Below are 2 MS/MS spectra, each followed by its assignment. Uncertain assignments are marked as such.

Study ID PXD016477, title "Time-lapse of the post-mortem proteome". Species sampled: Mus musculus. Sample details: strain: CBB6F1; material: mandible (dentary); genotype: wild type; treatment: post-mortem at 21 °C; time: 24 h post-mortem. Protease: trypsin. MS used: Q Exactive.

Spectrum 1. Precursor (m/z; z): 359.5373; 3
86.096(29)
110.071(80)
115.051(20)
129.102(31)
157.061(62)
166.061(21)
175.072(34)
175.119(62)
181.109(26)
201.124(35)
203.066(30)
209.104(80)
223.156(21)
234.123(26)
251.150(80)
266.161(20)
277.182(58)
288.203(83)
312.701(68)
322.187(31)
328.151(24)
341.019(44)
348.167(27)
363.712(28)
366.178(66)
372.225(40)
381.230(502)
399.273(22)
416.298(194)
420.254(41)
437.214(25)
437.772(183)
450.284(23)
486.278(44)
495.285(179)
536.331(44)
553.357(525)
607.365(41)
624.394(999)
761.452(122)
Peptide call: SDLHALHRK 55%; or SDHLALHRK 20%
Peak assignments (first sequence): y4 553.357, y4^2 277.182, y5 624.394, y5^2 312.701, y6 761.452, y6^2 381.230, y7^2 437.772, y8^2 495.285, b2 203.066, y1-18 129.102, y4-17 536.331, y5-17 607.365, y8-18^2 486.278, a2 175.072, int(HA-28) 181.109, int(HA) 209.104, int(LH-28) 223.156, int(LH) 251.150, int(LHA) 322.187, int(DLH) 366.178, int(DLHA) 437.214, imm(L/I) 86.096, imm(H) 110.071

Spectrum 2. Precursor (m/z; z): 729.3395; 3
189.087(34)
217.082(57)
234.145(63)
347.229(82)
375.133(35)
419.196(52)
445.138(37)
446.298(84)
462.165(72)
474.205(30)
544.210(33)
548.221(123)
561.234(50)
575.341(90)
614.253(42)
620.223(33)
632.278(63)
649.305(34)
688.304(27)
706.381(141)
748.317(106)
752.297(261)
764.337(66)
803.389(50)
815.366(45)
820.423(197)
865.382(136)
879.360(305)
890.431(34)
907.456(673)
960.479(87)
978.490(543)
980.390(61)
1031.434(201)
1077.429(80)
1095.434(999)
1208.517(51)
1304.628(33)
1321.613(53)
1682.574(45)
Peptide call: SEM(+15.99)KMEIDDLASNMEVISK 65%; or SEMKM(+15.99)EIDDLASNMEVISK 35%
Protein: Myosin-1 (Myh1, Q5SX40)
Peak assignments (first sequence): y2 234.145, y3 347.229, y4 446.298, y5 575.341, y6 706.381, y7 820.423, y8 907.456, y9 978.490, b2 217.082, b6 752.297, b7 865.382, b9 1095.434, b9^2 548.221, b10 1208.517, y8-17 890.431, y9-18 960.479, b4-18 474.205, b9-64 1031.434, b9-18 1077.429, a2 189.087, int(NME) 375.133, int(SNME) 462.165